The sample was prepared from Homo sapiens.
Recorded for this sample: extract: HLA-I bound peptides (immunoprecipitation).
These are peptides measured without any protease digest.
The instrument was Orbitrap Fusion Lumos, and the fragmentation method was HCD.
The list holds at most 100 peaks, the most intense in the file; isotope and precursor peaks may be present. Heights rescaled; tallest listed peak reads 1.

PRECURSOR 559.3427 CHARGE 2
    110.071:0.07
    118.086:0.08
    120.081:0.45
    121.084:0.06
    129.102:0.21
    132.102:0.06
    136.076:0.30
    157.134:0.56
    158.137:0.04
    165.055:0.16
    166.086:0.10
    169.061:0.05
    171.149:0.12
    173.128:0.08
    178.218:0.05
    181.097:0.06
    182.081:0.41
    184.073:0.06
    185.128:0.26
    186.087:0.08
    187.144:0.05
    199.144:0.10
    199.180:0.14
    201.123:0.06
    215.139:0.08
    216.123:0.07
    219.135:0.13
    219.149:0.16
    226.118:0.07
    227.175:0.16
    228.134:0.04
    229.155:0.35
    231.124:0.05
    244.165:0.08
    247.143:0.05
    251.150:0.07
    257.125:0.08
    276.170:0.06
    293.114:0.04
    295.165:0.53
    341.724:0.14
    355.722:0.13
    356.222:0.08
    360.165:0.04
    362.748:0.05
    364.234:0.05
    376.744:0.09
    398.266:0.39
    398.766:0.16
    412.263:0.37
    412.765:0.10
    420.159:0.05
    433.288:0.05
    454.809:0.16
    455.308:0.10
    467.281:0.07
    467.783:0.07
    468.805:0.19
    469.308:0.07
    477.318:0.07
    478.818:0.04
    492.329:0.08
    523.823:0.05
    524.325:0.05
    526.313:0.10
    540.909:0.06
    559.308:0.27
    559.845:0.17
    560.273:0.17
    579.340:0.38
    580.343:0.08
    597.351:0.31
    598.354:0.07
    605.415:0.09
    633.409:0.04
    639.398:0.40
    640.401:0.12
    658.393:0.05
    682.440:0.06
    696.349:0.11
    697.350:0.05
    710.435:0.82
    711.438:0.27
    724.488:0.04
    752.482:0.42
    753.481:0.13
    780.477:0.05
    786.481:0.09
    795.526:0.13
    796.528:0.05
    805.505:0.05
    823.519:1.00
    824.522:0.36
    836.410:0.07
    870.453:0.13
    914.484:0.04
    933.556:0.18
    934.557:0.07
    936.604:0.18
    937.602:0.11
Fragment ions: y1 +Y = 182.081 | y2 +L = 295.165 | y5 +HIL = 658.393 | y6 +K = 786.481 | y7 +F = 933.556 | y7(2+) = 467.281 | y8(2+) +L = 523.823 | b2 +AL = 185.128 | b5 +FKH = 597.351 | b6 +I = 710.435 | b6(2+) = 355.722 | b7 +L = 823.519 | b7(2+) = 412.263 | b8 +L = 936.604 | b8(2+) = 468.805 | b5-H2O = 579.340 | b7-H2O = 805.505 | a2 = 157.134 | a6 = 682.440 | a7 = 795.526 | IL-CO internal = 199.180 | IL internal = 227.175 | HI internal = 251.150 | FK internal = 276.170 | HIL internal = 364.234 | HILL internal = 477.318 | KHIL internal = 492.329 | LFKH internal = 526.313 | immonium H = 110.071 | immonium F = 120.081 | immonium Y = 136.076 | immonium F M+1 = 121.084 | a2 M+1 = 158.137 | b6(2+) M+1 = 356.222 | b7(2+) M+1 = 412.765 | y7(2+) M+1 = 467.783 | b8(2+) M+1 = 469.308 | y8(2+) M+1 = 524.325 | b5-H2O M+1 = 580.343 | b5 M+1 = 598.354 | b6 M+1 = 711.438 | a7 M+1 = 796.528 | b7 M+1 = 824.522 | y7 M+1 = 934.557 | b8 M+1 = 937.602
Top candidate: ALFKHILLY
ID confidence: 0.99
Next best: nothing close
Precursor mass error: +1.2 ppm
Explained intensity: 59%
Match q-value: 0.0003
Source protein: Protein DOP1B (DOP1B, Q9Y3R5)
Residues: 1223-1231
Taxon: Homo sapiens
Measured neutral mass: 1116.671 Da